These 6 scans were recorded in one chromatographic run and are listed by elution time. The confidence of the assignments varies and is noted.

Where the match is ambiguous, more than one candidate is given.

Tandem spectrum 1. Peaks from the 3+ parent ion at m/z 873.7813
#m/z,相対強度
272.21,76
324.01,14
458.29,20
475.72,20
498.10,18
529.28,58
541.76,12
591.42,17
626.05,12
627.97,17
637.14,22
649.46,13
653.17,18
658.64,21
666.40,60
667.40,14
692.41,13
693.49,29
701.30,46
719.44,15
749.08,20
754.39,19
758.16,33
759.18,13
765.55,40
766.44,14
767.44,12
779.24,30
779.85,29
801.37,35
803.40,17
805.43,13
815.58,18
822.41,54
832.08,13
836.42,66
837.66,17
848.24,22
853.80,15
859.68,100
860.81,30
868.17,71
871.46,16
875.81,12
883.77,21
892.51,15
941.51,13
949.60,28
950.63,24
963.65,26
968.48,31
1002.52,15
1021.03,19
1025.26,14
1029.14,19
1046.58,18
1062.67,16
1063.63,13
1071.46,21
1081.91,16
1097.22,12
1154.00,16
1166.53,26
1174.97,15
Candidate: not identified

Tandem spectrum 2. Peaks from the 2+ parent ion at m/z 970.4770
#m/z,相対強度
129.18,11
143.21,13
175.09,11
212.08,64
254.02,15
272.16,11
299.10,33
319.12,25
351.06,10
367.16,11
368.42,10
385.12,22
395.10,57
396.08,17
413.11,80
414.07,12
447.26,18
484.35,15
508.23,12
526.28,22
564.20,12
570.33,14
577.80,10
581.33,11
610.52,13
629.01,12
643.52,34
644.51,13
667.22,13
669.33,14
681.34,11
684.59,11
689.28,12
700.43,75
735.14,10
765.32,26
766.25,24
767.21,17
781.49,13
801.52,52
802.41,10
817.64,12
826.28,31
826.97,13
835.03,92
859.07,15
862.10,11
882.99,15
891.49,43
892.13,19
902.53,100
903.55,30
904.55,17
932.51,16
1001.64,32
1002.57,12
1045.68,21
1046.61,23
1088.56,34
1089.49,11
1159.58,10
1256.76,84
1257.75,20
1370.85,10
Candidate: (+43.01)-DLPNSNPASVTTGPVQGSR 0.70
Peak annotations: 175.09 y1, 319.12 y3, 447.26 y4, 643.52 y6, 700.43 y7, 801.52 y8, 902.53 y9, 1001.64 y10, 1088.56 y11, 1159.58 y12, 1256.76 y13, 629.01 y13^2+, 1370.85 y14, 835.03 y17^2+, 891.49 y18^2+, 272.16 b2, 570.33 b5, 781.49 b7, 644.51 y6 isotope, 802.41 y8 isotope, 903.55 y9 isotope, 1002.57 y10 isotope, 1089.49 y11 isotope, 1257.75 y13 isotope

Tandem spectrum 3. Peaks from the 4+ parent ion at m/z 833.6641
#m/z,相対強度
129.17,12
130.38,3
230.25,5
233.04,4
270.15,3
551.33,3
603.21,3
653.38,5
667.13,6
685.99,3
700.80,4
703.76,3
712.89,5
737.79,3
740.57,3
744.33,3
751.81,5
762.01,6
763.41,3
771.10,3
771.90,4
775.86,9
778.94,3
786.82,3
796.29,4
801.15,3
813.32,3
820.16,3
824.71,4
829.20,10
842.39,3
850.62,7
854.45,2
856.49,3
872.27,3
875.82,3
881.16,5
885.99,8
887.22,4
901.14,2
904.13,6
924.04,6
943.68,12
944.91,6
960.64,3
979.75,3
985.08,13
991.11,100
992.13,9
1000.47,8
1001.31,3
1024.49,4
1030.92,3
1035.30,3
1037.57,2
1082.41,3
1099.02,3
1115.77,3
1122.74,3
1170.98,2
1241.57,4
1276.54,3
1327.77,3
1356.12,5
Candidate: MTKPYGSSLDDHLDAEVAREPSLADTAATIR via the M+1 peak 0.99
Mods: none
Monoisotopic mass: 3329.6198 Da
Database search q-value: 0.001
Organism: Methylorubrum extorquens
Peak annotations: 1115.77 y11, 885.99 y17^2+, 943.68 y18^2+, 991.11 y28^3+, 233.04 b2, 270.15 y2-H2O, 985.08 y28-H2O^3+, 603.21 b5-H2O, 1000.47 y10-H2O or y19^2+, 829.20 precursor-H2O^4+

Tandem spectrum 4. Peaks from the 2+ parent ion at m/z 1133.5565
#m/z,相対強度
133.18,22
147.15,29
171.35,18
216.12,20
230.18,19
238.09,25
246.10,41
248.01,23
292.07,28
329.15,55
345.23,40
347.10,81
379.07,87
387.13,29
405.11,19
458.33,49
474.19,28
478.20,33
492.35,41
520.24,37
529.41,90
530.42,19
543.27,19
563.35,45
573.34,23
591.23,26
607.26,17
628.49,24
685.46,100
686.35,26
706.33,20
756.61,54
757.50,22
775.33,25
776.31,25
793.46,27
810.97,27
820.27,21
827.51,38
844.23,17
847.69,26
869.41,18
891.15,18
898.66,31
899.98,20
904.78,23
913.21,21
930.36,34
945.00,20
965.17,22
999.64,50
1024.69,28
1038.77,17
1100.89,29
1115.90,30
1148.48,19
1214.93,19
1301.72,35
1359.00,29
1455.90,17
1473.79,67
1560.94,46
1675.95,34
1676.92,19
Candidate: VSC(+57.02)MLDSN(+0.98)GSNTTAAAGVALVVK 0.95
Mods: carbamidomethylation on C3 and deamidation on N8
Monoisotopic mass: 2265.0981 Da
Precursor error: +0.2 ppm
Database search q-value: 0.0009
Peak annotations: 147.15 y1, 246.10 y2, 345.23 y3, 458.33 y4, 529.41 y5, 628.49 y6, 685.46 y7, 756.61 y8, 827.51 y9, 898.66 y10, 999.64 y11, 1301.72 y14, 1473.79 y16, 1560.94 y17, 1675.95 y18, 347.10 b3, 478.20 b4, 591.23 b5, 706.33 b6, 793.46 b7, 1455.90 y16-H2O, 329.15 b3-H2O, 573.34 b5-H2O, 775.33 b7-H2O, 1148.48 b11-H2O, 530.42 y5 isotope, 686.35 y7 isotope, 757.50 y8 isotope, 1676.92 y18 isotope

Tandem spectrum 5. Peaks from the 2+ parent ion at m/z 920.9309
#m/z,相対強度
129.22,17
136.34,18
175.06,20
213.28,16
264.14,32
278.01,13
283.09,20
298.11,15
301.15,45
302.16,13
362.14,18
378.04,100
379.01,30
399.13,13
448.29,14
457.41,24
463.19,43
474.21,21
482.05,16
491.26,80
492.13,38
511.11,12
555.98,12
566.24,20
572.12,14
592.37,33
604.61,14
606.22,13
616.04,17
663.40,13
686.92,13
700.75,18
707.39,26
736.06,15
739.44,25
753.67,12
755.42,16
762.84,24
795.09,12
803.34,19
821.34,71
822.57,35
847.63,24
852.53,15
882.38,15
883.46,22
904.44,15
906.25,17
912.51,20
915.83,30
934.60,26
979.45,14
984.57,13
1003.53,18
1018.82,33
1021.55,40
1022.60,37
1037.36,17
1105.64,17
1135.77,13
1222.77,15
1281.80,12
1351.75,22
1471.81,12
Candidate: (+43.01)-GYNIESLTVSETEEAR 0.40
Peak annotations: 175.06 y1, 821.34 y7, 1021.55 y9, 264.14 b2, 378.04 b3, 491.26 b4, 707.39 b6, 474.21 b4-NH3, 904.44 b8-NH3, 463.19 a4, 592.37 a5, 803.34 b7-NH3 or y7-H2O, 1003.53 b9-NH3 or y9-H2O, 136.34 imm(Y), 379.01 b3 isotope

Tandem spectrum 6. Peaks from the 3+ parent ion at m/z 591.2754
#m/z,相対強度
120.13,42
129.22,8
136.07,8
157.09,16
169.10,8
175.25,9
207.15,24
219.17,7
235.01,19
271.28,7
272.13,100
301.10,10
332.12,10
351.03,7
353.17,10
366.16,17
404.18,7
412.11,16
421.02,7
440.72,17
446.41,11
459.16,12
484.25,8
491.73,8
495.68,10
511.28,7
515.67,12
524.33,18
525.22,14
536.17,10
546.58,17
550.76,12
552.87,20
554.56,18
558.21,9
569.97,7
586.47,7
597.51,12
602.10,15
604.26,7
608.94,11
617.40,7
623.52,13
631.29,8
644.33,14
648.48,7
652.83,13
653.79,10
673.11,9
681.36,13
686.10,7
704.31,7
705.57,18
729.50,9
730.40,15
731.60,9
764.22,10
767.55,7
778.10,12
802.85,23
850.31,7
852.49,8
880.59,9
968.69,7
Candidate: SFEGMEPAAFFK(+43.01)DPR 0.90
Mods: carbamylation on K12
Monoisotopic mass: 1770.8036 Da
Precursor error: +0.5 ppm
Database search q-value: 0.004
Peak annotations: 175.25 y1, 272.13 y2, 558.21 y4, 353.17 y5^2+, 852.49 y6, 546.58 y9^2+, 235.01 b2, 421.02 b4, 681.36 b6, 778.10 b7, 157.09 y1-H2O, 207.15 a2, 120.13 imm(F)

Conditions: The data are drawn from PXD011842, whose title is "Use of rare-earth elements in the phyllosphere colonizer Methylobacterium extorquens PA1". Sample species: Methylorubrum extorquens PA1. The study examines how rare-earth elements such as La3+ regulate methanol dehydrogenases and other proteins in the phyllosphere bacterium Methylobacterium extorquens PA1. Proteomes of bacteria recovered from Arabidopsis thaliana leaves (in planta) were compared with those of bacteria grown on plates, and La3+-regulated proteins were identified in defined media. Sample conditions: strain: PA1; material: bacterial cells. The proteins were cleaved with trypsin. Setup: Orbitrap Fusion, HCD. Fragment masses are of low resolution, good to about 0.5 m/z.